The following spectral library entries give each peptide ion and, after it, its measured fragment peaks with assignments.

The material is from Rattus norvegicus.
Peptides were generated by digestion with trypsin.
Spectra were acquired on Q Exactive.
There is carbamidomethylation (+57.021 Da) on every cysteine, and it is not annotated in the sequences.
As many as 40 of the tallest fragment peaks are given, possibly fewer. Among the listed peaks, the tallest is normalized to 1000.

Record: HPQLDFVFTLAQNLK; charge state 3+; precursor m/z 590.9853
120.080; 1000 [F immonium] / 123.041; 136 / 123.080; 88 / 129.102; 151 [y1-H2O+] / 130.087; 88 [y1-NH3+] /
136.075; 254 / 147.113; 168 [y1+] / 155.081; 77 / 157.133; 85 / 187.145; 173 [TL-CO internal] /
192.102; 149 / 197.079; 73 / 215.139; 98 [TL internal] / 221.130; 85 / 226.119; 125 [PQ internal] /
231.112; 96 / 235.117; 125 [b2+] / 237.128; 110 / 244.164; 144 / 247.107; 81 /
255.120; 88 / 314.145; 82 [AQN internal] / 339.201; 65 [PQL internal] / 345.165; 104 [b3-H2O+] / 374.239; 101 [y3+] /
454.231; 97 [PQLD internal] / 573.340; 308 [y5+] / 686.420; 235 [y6+] / 710.370; 83 / 720.348; 116 [b6-H2O+] /
738.365; 361 [b6+] / 739.354; 166 / 787.470; 188 [y7+] / 804.429; 119 [b14-NH3++] / 807.402; 94 /
809.431; 78 [a7+] / 819.426; 82 [b7-H2O+] / 837.421; 230 [b7+] / 917.541; 86 / 934.539; 111 [y8+]
Reliability: 99%

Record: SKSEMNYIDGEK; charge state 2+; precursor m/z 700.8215
129.102; 1000 [y1-H2O+] / 130.087; 92 [y1-NH3+] / 136.075; 63 [Y immonium] / 147.113; 180 [y1+] / 169.134; 68 /
175.118; 126 / 186.076; 46 / 198.123; 65 [b2-H2O+] / 199.180; 84 / 201.122; 48 /
204.088; 42 / 216.097; 131 / 216.133; 245 [b2+] / 227.174; 50 / 244.164; 109 /
272.172; 79 / 303.165; 55 [b3+] / 333.178; 211 [y3+] / 448.203; 169 [y4+] / 561.288; 74 [y5+] /
604.274; 45 / 657.316; 104 [y11++] / 689.363; 146 / 690.378; 58 / 724.349; 79 [y6+] /
781.366; 64 / 838.386; 84 [y7+] / 839.427; 55 / 921.429; 105 / 928.492; 60 /
969.425; 94 [y8+] / 985.420; 60 / 986.442; 62 / 992.476; 63 / 1056.456; 47 /
1175.506; 58 / 1185.503; 318 [y10+] / 1197.646; 57
Reliability: 99%

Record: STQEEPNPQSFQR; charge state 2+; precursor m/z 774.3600
120.080; 204 [F immonium] / 129.102; 298 / 130.085; 72 / 136.076; 129 / 147.111; 103 /
158.092; 118 [y1-NH3+] / 171.076; 211 [b2-H2O+] / 175.119; 1000 [y1+] / 189.086; 87 [b2+] / 212.103; 94 [PN internal] /
217.080; 85 / 226.115; 88 / 230.113; 79 [TQ internal] / 240.096; 71 [QE-H2O internal] / 241.080; 117 /
258.110; 146 [QE internal] / 273.119; 107 / 288.198; 84 / 299.134; 84 [b3-H2O+] / 317.141; 72 [b3+] /
318.143; 140 / 387.146; 92 / 421.188; 115 / 446.186; 123 [b4+] / 474.240; 80 /
537.277; 85 [y4+] / 547.273; 269 / 729.331; 109 / 755.351; 168 / 756.348; 289 /
757.335; 176 / 762.389; 187 [y6+] / 973.483; 870 [y8+] / 1102.506; 115 / 1210.529; 88 /
1228.630; 84 / 1231.577; 96 [y10+]
Reliability: 90%

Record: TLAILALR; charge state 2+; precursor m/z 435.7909
120.080; 58 / 129.102; 59 / 143.118; 63 / 147.113; 72 / 157.133; 110 [LA-CO internal] /
158.092; 41 [y1-NH3+] / 175.118; 166 [y1+] / 185.128; 106 [LA internal] / 187.143; 1000 [a2+] / 199.180; 348 [IL-CO internal] /
215.139; 291 [b2+] / 227.174; 91 [IL internal] / 254.149; 130 / 260.198; 93 / 271.176; 61 [y2-NH3+] /
272.158; 130 / 286.176; 115 [b3+] / 298.214; 76 [LAI internal] / 314.208; 44 / 342.215; 45 [y3-NH3+] /
357.249; 49 / 359.237; 75 [y3+] / 367.237; 39 / 369.247; 46 [AILA internal] / 373.280; 40 /
385.245; 147 / 472.325; 215 [y4+] / 498.332; 35 / 573.397; 43 / 585.406; 185 [y5+] /
644.430; 202 / 656.437; 729 [y6+] / 757.515; 55
Reliability: 99%

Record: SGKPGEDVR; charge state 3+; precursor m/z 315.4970
129.102; 1000 / 143.118; 87 / 145.061; 37 [b2+] / 155.081; 45 [PG internal] / 158.092; 91 [y1-NH3+] /
169.096; 59 / 172.108; 31 / 175.118; 356 [y1+] / 186.124; 187 [GK internal] / 209.139; 36 /
274.189; 688 [y2+] / 276.168; 37 / 284.125; 66 [PGE internal] / 304.164; 32 / 333.189; 104 /
336.667; 88 [y6++] / 337.174; 43 / 361.216; 42 / 388.211; 38 / 389.214; 147 [y3+] /
390.207; 167 / 399.148; 134 [PGED internal] / 403.226; 250 / 412.270; 30 / 441.291; 37 /
469.293; 47 / 477.241; 45 / 494.274; 45 / 500.248; 37 [y4-H2O+] / 518.249; 42 [y4+] /
531.325; 127 / 575.275; 198 [y5+] / 576.285; 64 / 654.322; 59 [y6-H2O+] / 655.313; 47 [y6-NH3+] /
672.326; 659 [y6+]
Reliability: 99%